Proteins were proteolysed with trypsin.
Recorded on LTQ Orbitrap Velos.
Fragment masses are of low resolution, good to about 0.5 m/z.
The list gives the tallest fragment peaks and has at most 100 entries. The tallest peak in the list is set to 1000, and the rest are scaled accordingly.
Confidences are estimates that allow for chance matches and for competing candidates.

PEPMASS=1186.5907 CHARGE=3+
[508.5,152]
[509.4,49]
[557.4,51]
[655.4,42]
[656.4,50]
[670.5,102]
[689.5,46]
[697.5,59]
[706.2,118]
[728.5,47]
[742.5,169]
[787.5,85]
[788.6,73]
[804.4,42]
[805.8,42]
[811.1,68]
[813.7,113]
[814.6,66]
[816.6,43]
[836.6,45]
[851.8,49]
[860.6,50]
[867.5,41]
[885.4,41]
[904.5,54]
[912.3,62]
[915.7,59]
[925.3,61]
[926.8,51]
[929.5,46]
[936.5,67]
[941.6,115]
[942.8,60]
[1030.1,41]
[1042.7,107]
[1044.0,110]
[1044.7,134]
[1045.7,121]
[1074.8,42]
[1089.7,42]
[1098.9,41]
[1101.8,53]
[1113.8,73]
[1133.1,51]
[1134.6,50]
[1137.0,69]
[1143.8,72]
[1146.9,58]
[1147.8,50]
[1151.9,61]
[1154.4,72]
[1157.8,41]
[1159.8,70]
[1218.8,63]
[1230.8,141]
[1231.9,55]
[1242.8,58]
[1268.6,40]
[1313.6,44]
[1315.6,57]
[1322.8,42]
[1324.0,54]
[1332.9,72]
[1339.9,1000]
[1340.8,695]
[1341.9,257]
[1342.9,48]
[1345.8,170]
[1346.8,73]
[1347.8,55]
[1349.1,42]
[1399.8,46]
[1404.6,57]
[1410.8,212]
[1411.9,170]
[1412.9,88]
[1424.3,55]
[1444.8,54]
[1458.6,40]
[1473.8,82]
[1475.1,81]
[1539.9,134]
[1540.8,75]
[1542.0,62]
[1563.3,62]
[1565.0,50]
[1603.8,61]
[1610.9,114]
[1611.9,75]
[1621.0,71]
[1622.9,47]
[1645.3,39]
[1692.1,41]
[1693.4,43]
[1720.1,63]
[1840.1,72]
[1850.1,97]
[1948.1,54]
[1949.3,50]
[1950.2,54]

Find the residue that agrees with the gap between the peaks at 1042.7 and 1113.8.
The spacing comes out at 71.1. That corresponds to alanine (A), residue mass 71.0.

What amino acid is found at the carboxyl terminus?
The residue is arginine (R).

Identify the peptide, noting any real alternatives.
GVTFLLRQEGEDQFVEVAEAPEATQASFPVHR
Confidence: 0.99
Other candidates: none found

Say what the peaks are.
508.5: y4 | 509.4: y4 M+1 | 655.4: y5 | 670.5: y12(2+) | 706.2: y13(2+) | 742.5: y6 | 787.5: b7 | 813.7: y7 | 814.6: y7 M+1 | 860.6: b15(2+) | 915.7: b8 | 941.6: y8 | 942.8: y8 M+1 | 1042.7: y9 | 1044.7: b9 | 1074.8: b19(2+) | 1101.8: b10 | 1113.8: y10 | 1230.8: b11 | 1231.9: b11 M+1 | 1242.8: y11 | 1339.9: y12 | 1340.8: y12 M+1 | 1345.8: b12 | 1346.8: b12 M+1 | 1410.8: y13 | 1411.9: y13 M+1 | 1473.8: b13 | 1539.9: y14 | 1540.8: y14 M+1 | 1610.9: y15 | 1611.9: y15 M+1 | 1621.0: b14 | 1720.1: b15 | 1948.1: b17 | 1949.3: b17 M+1

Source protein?
Alpha-1-B glycoprotein (A1BG, A0AC11BCL1), residues 148 to 179.

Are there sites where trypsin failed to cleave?
1, after R7.

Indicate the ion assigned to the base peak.
The peak at m/z 1339.9 is assigned to y12, which represents the last 12 residues (PEATQASFPVHR), charge 1+.